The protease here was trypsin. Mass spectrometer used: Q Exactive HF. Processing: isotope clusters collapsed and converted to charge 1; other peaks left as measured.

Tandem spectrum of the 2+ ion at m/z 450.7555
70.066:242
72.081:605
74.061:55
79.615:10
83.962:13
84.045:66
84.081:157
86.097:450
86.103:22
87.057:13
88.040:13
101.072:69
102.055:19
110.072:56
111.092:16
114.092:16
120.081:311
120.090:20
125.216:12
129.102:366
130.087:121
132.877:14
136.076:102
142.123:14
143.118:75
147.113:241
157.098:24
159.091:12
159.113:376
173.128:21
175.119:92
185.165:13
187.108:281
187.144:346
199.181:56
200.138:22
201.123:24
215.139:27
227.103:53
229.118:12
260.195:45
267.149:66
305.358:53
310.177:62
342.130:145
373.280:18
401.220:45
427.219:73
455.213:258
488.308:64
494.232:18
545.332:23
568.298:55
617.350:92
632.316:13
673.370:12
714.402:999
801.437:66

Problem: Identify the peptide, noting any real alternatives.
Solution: VSPEDIIK
Estimated probability: 0.99
Alternatives: none

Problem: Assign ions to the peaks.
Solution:
70.066: Imm-P
72.081: Imm-V
84.045: Imm-E-H2O
84.081: Imm-K-NH3
86.097: Imm-L/I
88.040: Imm-D
102.055: Imm-E
129.102: y1-H2O
130.087: y1-NH3
147.113: y1
159.113: a2
187.108: b2
201.123: int(DI-CO)
227.103: int(PE)
229.118: int(DI)
260.195: y2
342.130: int(PED)
373.280: y3
401.220: y7++
455.213: int(PEDI)
488.308: y4
568.298: int(PEDII)
617.350: y5
714.402: y6
801.437: y7

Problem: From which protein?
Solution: Eukaryotic translation initiation factor 2 subunit alpha (BJF96_g7903, A0A2J8BVP1), residues 93 to 100.

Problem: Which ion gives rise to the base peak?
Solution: m/z 714.402 is labelled y6, which refers to the last 6 residues (PEDIIK), charge 1+.

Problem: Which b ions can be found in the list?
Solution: b2.